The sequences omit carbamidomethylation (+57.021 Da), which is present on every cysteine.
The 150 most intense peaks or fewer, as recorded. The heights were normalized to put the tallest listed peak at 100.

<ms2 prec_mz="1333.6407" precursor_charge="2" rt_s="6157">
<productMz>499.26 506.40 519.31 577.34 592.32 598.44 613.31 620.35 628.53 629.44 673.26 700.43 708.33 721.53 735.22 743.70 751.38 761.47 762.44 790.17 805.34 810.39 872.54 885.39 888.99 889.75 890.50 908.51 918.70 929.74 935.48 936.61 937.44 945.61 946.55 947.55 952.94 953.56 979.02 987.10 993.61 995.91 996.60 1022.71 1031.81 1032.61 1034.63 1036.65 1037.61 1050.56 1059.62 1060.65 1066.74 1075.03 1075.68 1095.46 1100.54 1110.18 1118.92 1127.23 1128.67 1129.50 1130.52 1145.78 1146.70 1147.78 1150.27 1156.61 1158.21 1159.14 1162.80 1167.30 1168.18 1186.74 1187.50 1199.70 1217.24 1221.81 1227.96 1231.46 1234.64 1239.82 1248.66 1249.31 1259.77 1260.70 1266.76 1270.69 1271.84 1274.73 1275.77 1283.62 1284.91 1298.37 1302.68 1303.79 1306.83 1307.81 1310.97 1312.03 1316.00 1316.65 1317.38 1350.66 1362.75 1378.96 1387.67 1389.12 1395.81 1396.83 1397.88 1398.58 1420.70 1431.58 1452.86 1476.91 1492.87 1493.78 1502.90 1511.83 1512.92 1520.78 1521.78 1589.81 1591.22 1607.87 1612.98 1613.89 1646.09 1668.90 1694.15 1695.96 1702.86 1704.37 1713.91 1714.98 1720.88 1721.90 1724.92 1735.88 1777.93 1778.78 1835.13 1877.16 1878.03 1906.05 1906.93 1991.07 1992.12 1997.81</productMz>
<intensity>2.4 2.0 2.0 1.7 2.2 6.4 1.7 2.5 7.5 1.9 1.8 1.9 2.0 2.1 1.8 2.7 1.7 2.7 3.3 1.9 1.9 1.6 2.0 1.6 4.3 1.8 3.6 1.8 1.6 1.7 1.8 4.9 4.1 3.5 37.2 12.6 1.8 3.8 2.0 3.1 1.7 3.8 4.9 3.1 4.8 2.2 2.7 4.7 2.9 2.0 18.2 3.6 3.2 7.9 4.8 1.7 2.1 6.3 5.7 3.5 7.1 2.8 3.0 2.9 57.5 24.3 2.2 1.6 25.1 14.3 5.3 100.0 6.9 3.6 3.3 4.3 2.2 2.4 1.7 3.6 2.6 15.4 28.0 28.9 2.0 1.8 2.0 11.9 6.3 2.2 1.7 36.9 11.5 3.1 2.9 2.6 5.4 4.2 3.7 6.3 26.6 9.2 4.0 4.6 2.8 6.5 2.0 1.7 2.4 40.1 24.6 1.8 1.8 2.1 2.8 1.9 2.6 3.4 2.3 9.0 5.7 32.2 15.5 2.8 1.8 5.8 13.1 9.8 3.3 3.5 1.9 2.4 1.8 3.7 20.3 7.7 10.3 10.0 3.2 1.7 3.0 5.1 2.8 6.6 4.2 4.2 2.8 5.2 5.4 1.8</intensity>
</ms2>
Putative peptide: GIYPSSANYTTDLHSLGQYVQEGR[+10.0083] (0.99)
Formula: C110[13C]6H174N28[15N]4O40; Calculated monoisotopic mass: 2665.2648 Da; Precursor error: +0.8 ppm; Share of listed intensity explained: 62%; Protein: Glucose-6-phosphate isomerase (pgi, A6QFH3); Taxon: Staphylococcus aureus; Order not fixed by the main ion series: G1-I2, P4-A7, N8-Y9, Q21-R24
Ions assigned:
- y21++, 1167.30
- y10, 1146.70
- y12, 1396.83
- y8, 946.55
- y11, 1283.62
- b14, 1520.78
- y22++, 1248.66
- y21-H2O++, 1158.21
- y12 iso1, 1397.88
- y10 iso1, 1147.78
- y15, 1713.91
- y9, 1059.62
- b14 iso1, 1521.78
- y22-H2O++, 1239.82
- y14, 1612.98
- y8 iso1, 947.55
- b12, 1270.69
- b16, 1720.88
- b16 iso1, 1721.90
- y14 iso1, 1613.89
- y13, 1511.83
- y15 iso1, 1714.98
- y10-H2O, 1128.67
- y5, 598.44
- b12 iso1, 1271.84
- b15, 1607.87
- y13 iso1, 1512.92
- y17 iso1, 1992.12
- y17, 1991.07
- b9-NH3, 936.61
- b18, 1906.05
- b9, 953.56
- y9 iso1, 1060.65
- y13-H2O, 1493.78
- a8, 762.44
- b17, 1777.93
- y10-H2O iso1, 1129.50
- b15-H2O, 1589.81
- b18 iso1, 1906.93
- y6, 761.47
- y15-H2O, 1695.96
- y4, 499.26
- y7-NH3, 872.54
- y11-NH3, 1266.76

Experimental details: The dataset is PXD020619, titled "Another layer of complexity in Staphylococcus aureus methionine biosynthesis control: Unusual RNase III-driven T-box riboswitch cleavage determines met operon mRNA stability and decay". Derived from Staphylococcus aureus subsp. aureus str. Newman. Digestion of the proteins employed trypsin. Fragmentation type: CID. MS2 resolution: low (0.5 m/z tolerance).